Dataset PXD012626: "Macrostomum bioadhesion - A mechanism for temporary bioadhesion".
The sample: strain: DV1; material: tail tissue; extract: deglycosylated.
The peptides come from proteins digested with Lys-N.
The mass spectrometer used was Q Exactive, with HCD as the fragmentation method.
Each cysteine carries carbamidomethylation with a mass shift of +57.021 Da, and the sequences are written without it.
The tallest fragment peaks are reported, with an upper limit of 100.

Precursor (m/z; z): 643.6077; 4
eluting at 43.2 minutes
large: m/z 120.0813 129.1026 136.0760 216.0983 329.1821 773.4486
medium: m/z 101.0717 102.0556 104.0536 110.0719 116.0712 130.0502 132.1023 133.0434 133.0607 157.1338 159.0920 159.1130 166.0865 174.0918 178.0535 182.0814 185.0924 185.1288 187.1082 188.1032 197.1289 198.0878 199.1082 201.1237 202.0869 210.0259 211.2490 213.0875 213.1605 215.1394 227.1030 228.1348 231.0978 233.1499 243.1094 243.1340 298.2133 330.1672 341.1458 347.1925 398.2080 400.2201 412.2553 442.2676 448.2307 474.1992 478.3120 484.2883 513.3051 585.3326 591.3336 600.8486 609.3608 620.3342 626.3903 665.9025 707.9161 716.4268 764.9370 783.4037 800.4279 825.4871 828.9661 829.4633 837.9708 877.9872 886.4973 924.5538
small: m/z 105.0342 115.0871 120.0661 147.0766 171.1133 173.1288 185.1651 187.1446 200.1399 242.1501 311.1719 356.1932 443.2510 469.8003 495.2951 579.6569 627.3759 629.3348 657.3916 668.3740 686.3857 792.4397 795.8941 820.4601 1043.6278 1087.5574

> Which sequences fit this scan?
KNQLTTNPENTIFDVKRIIGRN
ID confidence: very strong, 99%

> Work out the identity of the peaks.
101.0717 -> immonium Q; 102.0556 -> immonium E; 120.0813 -> immonium F; 133.0607 -> y1; 311.1719 -> NTI-H2O internal; 329.1821 -> NTI internal; 341.1458 -> NPE internal; 356.1932 -> NQL internal; 469.8003 -> y8-NH3(2+); 478.3120 -> y8(2+); 484.2883 -> b4; 585.3326 -> b5; 591.3336 -> y15(3+); 600.8486 -> y10-NH3(2+); 609.3608 -> y10(2+); 657.3916 -> y11-NH3(2+); 665.9025 -> y11(2+); 668.3740 -> b6-H2O; 686.3857 -> b6; 707.9161 -> y12-NH3(2+); 716.4268 -> y12(2+); 764.9370 -> y13-NH3(2+); 773.4486 -> y13(2+); 783.4037 -> b7-NH3; 800.4279 -> b7; 828.9661 -> y14-H2O(2+); 829.4633 -> y14-NH3(2+); 837.9708 -> y14(2+); 877.9872 -> y15-NH3(2+); 886.4973 -> y15(2+)

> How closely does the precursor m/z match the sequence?
Using the theoretical m/z of 643.6055, one obtains an error of +3.4 ppm.

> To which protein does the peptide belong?
BiP (A0A1I8H5I1), residues 101 to 122; number of other genes with the same peptide: 2.

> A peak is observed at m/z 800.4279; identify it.
mz=800.4279; ion=b7; description=the first 7 residues (KNQLTTN), charge 1+